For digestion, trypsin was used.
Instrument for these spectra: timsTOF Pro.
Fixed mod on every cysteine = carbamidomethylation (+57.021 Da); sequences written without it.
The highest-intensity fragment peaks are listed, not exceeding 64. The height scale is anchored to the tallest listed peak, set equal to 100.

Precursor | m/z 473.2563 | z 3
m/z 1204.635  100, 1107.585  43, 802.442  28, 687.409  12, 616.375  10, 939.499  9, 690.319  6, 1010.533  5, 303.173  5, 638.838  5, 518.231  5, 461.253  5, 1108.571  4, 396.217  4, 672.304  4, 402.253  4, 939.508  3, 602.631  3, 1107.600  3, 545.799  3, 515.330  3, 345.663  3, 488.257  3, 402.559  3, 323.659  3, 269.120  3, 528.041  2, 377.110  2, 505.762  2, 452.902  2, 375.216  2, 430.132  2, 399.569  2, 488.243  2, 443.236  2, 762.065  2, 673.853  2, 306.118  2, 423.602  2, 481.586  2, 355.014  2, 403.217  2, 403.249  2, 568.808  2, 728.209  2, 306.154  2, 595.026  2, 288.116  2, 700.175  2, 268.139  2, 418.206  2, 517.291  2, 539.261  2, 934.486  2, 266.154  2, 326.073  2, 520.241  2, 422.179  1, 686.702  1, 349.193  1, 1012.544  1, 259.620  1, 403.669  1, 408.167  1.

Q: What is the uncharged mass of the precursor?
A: The calculation (m/z − 1.00728) × 3 returns 1416.747 Da.

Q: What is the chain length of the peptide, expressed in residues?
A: 14 amino acid residues.

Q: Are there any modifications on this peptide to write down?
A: None to report.

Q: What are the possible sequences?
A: AAAPPAHDATLVQR, 99%

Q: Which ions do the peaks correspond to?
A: 303.173: y2, 402.253: y3, 515.330: y4, 616.375: y5, 687.409: y6, 802.442: y7, 939.499: y8, 1010.533: y9, 1107.585: y10, 1204.635: y11, 673.853: y13^2+, 461.253: b6-H2O, 288.116: internal DAT, 306.154: internal PAH, 518.231: internal PPAHD

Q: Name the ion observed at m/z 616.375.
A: m/z 616.375 is y5: the last 5 residues (TLVQR), charge 1+.

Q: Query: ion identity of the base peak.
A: It is y11 at m/z 1204.635: the last 11 residues (PPAHDATLVQR), charge 1+.

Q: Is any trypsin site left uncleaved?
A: None present.